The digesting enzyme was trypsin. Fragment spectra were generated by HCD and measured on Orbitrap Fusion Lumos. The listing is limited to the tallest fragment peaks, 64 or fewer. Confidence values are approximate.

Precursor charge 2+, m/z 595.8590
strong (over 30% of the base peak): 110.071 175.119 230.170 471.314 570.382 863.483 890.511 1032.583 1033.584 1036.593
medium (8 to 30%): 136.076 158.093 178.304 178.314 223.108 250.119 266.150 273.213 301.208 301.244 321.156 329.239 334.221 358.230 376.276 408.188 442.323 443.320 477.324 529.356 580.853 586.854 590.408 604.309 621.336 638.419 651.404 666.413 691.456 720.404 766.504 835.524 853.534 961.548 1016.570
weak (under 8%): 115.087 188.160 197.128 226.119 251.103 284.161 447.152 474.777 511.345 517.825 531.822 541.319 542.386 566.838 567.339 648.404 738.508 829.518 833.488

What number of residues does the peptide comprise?
Length: 9 residues.

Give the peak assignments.
- 175.119: y_1
- 621.336: y_5
- 720.404: y_6
- 833.488: y_7
- 890.511: y_8
- 301.208: b_1
- 358.230: b_2
- 471.314: b_3
- 570.382: b_4
- 766.504: b_6
- 853.534: b_7
- 158.093: y_1-NH3
- 321.156: y_2-NH3
- 408.188: y_3-NH3
- 604.309: y_5-NH3
- 835.524: b_7-H2O
- 273.213: a_1
- 443.320: a_3
- 542.386: a_4
- 738.508: a_6
- 586.854: prec-H2O(2+)
- 266.150: int(PVS-H2O)
- 284.161: int(PVS)
- 136.076: imm. Y
- 230.170: intact tag

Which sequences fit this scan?
[+229.1629]-AGIVPVSYR
Match probability: 99%

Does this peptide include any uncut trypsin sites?
Count: 0.

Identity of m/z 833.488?
m/z 833.488 is identified as y_7, representing the last 7 residues (IVPVSYR), charge 1+.

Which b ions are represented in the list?
b1, b2, b3, b4, b6 and b7.

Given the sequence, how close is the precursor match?
The expected m/z is 595.8584, making the error +1.0 ppm.